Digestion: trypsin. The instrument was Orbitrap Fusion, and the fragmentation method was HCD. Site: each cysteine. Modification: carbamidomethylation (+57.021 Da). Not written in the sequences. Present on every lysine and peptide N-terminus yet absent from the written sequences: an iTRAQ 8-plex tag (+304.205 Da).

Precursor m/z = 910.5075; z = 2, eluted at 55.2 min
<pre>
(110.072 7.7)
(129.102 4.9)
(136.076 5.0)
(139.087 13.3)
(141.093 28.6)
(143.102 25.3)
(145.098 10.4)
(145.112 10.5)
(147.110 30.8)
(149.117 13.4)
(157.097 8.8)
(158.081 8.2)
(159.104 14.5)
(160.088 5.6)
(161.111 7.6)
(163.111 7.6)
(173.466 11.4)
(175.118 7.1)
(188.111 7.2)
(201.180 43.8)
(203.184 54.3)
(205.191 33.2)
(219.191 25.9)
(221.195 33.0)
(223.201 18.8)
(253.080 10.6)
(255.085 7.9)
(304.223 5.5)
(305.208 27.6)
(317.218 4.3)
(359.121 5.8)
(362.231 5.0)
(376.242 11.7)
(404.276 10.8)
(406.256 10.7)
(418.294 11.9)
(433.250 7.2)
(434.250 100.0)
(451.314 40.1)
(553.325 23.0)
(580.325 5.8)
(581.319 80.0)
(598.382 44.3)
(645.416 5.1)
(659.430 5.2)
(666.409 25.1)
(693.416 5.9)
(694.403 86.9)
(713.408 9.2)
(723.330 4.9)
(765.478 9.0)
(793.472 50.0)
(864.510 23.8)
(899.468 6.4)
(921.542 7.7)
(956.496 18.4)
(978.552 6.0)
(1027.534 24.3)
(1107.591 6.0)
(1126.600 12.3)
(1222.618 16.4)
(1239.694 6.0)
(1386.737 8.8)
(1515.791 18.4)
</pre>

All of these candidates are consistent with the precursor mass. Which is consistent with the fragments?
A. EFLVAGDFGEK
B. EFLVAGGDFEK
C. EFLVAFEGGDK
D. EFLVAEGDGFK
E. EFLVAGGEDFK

E, i.e. EFLVAGGEDFK. Matched ions (b and y): 13 for A, 14 for B, 11 for C, 13 for D and 18 for E.

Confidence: near certain, 99%
Assigned peaks: whole tag at 305.208; a1 at 406.256; b1 at 434.250; y1 at 451.314; a2 at 553.325; b2 at 581.319; y2 at 598.382; a3 at 666.409; b3 at 694.403; y3 at 713.408; a4 at 765.478; b4 at 793.472; b5 at 864.510; y5 at 899.468; b6 at 921.542; y6 at 956.496; b7 at 978.552; y7 at 1027.534; b8 at 1107.591; y8 at 1126.600; b9 at 1222.618; y9 at 1239.694; y10 at 1386.737